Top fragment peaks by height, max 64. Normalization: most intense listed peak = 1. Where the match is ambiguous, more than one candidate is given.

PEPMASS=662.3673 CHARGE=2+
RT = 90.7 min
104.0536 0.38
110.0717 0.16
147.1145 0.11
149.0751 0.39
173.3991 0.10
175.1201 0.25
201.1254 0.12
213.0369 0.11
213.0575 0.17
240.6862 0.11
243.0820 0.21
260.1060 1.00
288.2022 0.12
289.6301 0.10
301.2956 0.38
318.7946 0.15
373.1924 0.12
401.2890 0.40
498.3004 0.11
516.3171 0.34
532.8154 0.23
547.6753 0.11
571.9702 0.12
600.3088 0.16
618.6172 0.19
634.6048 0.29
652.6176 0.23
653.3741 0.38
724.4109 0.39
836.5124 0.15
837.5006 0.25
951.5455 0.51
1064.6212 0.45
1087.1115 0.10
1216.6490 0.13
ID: C[+57.0215]VLQGHDLLLR (0.98)
Mods: carbamidomethylation on C1 | Explained intensity: 38% | Bond coverage: 5 of 10 | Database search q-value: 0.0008 | Measured neutral mass: 1322.720 Da
What each peak is: 110.0717: Imm-H, 175.1201: y_1, 260.1060: b_2, 288.2022: y_2, 373.1924: b_3, 401.2890: y_3, 532.8154: y_9++, 951.5455: y_8, 1064.6212: y_9

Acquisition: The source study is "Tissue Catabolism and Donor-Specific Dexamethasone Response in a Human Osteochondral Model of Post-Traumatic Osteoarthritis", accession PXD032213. Material from Homo sapiens was analysed. Sample conditions: material: articular cartilage; clinical group: normal (Collins grade 0-1); treatment: no treatment; time: 21 days culture; medium: low-glucose phenol red-free DMEM. The protease here was trypsin. These are HCD spectra acquired on Q Exactive HF-X.